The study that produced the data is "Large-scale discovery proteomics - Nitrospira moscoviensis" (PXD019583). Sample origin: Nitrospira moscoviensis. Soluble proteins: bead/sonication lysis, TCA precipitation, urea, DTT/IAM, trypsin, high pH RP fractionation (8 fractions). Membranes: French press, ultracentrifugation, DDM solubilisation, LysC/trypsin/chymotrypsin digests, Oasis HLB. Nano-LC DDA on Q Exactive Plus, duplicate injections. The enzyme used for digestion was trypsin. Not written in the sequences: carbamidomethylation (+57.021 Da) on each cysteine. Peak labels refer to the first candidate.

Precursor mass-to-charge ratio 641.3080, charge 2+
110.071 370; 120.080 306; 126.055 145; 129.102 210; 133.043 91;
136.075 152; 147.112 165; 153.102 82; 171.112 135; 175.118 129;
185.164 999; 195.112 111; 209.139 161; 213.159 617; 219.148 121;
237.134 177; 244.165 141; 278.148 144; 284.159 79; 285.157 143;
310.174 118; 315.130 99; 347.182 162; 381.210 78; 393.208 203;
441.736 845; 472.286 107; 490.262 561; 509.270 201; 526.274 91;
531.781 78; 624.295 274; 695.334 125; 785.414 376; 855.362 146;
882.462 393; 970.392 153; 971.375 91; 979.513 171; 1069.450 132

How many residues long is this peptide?
Its length is 12 residues.

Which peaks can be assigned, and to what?
y1-H2O = 129.102 | immonium C(cam) = 133.043 | immonium Y = 136.075 | y1 = 147.112 | a2 = 185.164 | b2 = 213.159 | y2 = 310.174 | int. AN(deam)GA = 315.130 | y3 = 381.210 | y5 = 509.270 | y6 = 624.295 | y7 = 695.334 | y8 = 855.362 | y9 = 970.392 | y10 = 1069.450

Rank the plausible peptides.
LVVDCAN(deam)GAAYK - secure

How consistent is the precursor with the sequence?
The m/z should be 641.3108 in theory, so the error is -4.4 ppm.

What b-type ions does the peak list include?
b2.

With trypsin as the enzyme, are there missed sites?
None.

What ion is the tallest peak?
Identity of m/z 185.164: a2 - the first 2 residues (LV), charge 1+, minus CO.